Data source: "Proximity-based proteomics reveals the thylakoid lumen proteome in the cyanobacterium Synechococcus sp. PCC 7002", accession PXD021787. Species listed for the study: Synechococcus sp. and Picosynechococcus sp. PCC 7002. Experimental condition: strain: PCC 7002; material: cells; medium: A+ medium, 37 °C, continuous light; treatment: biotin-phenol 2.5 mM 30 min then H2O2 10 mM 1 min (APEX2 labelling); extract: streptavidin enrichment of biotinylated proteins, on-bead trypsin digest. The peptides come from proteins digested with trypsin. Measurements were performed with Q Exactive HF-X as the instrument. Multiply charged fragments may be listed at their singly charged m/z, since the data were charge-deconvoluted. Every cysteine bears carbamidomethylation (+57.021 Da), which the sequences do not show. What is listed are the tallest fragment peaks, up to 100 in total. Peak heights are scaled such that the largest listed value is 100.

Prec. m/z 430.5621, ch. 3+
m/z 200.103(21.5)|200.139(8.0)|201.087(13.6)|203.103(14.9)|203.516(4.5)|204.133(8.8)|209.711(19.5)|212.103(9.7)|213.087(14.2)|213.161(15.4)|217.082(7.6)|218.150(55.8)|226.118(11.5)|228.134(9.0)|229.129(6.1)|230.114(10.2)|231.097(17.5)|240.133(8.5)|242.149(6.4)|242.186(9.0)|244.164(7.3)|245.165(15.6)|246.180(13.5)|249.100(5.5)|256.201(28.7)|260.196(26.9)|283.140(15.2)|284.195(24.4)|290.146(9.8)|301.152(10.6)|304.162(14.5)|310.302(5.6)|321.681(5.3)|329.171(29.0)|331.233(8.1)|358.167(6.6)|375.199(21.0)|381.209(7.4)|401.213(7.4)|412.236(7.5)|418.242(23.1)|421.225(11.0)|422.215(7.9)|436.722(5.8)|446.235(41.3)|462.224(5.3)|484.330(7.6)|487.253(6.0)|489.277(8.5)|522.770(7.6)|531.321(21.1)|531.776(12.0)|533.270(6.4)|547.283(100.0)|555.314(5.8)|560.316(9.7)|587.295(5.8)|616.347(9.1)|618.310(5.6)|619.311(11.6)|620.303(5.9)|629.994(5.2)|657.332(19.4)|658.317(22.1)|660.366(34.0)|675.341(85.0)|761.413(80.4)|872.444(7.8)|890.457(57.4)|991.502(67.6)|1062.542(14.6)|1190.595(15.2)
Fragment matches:
290.146  y2
418.242  y3
531.321  y4
660.366  y5
761.413  y6
381.209  y6(2+)
890.457  y7
991.502  y8
1062.542  y9
531.776  y9(2+)
1190.595  y11
228.134  b3
872.444  b9
401.213  y3-17
321.681  y5-18(2+)
436.722  y7-18(2+)
487.253  y8-18(2+)
522.770  y9-18(2+)
587.295  y11-17(2+)
200.139  a3
200.103  internal GAA
301.152  internal GAAT
First choice: VGAATETELKDR
Confidence: 99%
Modifications: none
Chemical formula: C53H92N16O21
Calculated monoisotopic mass: 1288.6623 Da
Explained intensity: 35%
Cleavages seen: 9 of 11
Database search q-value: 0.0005
From protein: Chaperonin GroEL (groL, A0ABT6EXM2)
Position in protein: 379-390